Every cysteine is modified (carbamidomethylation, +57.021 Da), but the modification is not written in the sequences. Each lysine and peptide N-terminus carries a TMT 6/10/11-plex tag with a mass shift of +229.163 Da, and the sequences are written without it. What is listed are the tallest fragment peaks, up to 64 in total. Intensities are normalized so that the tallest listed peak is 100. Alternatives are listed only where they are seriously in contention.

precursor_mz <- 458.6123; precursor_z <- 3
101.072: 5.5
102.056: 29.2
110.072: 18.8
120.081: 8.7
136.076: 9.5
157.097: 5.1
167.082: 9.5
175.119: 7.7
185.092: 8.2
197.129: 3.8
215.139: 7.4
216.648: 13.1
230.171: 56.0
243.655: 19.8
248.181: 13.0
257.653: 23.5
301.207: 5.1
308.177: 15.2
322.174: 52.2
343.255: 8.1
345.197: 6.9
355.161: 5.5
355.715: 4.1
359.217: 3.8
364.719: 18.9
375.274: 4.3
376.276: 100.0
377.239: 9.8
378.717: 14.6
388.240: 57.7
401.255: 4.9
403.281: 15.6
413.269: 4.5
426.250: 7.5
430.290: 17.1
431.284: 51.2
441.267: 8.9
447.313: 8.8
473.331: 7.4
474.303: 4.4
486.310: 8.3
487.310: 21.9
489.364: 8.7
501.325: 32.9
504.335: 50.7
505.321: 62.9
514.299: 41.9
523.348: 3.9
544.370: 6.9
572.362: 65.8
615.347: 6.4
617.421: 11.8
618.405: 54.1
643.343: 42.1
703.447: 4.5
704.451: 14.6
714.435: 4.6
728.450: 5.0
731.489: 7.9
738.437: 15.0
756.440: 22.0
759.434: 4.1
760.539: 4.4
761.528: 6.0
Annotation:
- 376.276: y1
- 505.321: y2
- 618.405: y3
- 731.489: y4
- 377.239: b1
- 514.299: b2
- 257.653: b2 2+
- 643.343: b3
- 322.174: b3 2+
- 378.717: b4 2+
- 487.310: y2-H2O
- 426.250: b5-H2O 2+
- 615.347: a3
- 102.056: immonium E
- 110.072: immonium H
- 120.081: immonium F
- 230.171: whole tag
Rank 1: FHEILEK
Reliability: firm, 99%
PTMs: only the fixed ones | Mass error: +2.2 ppm | Share of listed intensity explained: 47% | Backbone bonds with an ion: 6 of 6 | Organism: Rattus norvegicus | Measured neutral mass: 1372.815 Da | Order not fixed by the main ion series: none

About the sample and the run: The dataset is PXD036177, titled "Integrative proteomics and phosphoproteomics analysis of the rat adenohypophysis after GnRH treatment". The biological source of the sample is Rattus norvegicus. Conditions of this sample: material: adenohypophysis; multiplexed conditions: negative control and GnRH (gonadorelin) treated. Peptides were produced with trypsin as the protease. Run on Q Exactive HF, fragmented with HCD.